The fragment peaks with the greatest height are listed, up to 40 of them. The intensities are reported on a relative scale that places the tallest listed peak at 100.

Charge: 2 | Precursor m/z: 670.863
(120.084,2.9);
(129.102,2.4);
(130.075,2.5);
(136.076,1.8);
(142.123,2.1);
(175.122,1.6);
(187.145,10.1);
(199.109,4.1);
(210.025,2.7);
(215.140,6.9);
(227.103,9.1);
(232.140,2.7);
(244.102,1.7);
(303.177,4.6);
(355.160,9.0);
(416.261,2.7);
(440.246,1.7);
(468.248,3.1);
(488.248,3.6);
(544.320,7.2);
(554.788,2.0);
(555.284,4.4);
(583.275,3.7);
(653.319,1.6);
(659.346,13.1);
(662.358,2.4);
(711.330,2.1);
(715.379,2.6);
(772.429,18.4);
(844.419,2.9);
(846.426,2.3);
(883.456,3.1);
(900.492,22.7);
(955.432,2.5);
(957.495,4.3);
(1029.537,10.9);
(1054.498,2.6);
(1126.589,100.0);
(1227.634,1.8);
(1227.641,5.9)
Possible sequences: {"ITPEQLDQIAGR": "99%"}
Modified residues: none
Elemental formula: C57H97N17O20
Intensity explained: 84%
Bonds covered: 10 of 11
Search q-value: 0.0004
Observed mass: 1339.711 Da
Order not fixed by the main ion series: G11-R12
Matched peaks:
(120.084,2.9) [?];
(129.102,2.4) [?];
(130.075,2.5) [?];
(136.076,1.8) [?];
(142.123,2.1) [?];
(175.122,1.6) [?];
(187.145,10.1) [a2];
(199.109,4.1) [int TP];
(210.025,2.7) [?];
(215.140,6.9) [b2];
(227.103,9.1) [int PE];
(232.140,2.7) [y2];
(244.102,1.7) [?];
(303.177,4.6) [y3];
(355.160,9.0) [int PEQ];
(416.261,2.7) [y4];
(440.246,1.7) [?];
(468.248,3.1) [int PEQL];
(488.248,3.6) [?];
(544.320,7.2) [y5];
(554.788,2.0) [y10-H2O(2+)];
(555.284,4.4) [y10-NH3(2+)];
(583.275,3.7) [int PEQLD];
(653.319,1.6) [?];
(659.346,13.1) [y6];
(662.358,2.4) [parent-NH3(2+)];
(711.330,2.1) [int PEQLDQ];
(715.379,2.6) [?];
(772.429,18.4) [y7];
(844.419,2.9) [?];
(846.426,2.3) [?];
(883.456,3.1) [y8-NH3];
(900.492,22.7) [y8];
(955.432,2.5) [?];
(957.495,4.3) [?];
(1029.537,10.9) [y9];
(1054.498,2.6) [?];
(1126.589,100.0) [y10];
(1227.634,1.8) [y11];
(1227.641,5.9) [?]
Apparently also in the isolation window: VYHTPQDNVLENISPER (3+, m/z 671.00): y4 488.248; y7 844.419; b8 955.432; y8 957.495; b9 1054.498

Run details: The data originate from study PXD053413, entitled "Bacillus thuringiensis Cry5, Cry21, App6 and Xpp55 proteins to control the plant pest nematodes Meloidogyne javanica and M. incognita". Sample from Bacillus thuringiensis. enzyme=trypsin. The data come from TripleTOF 6600.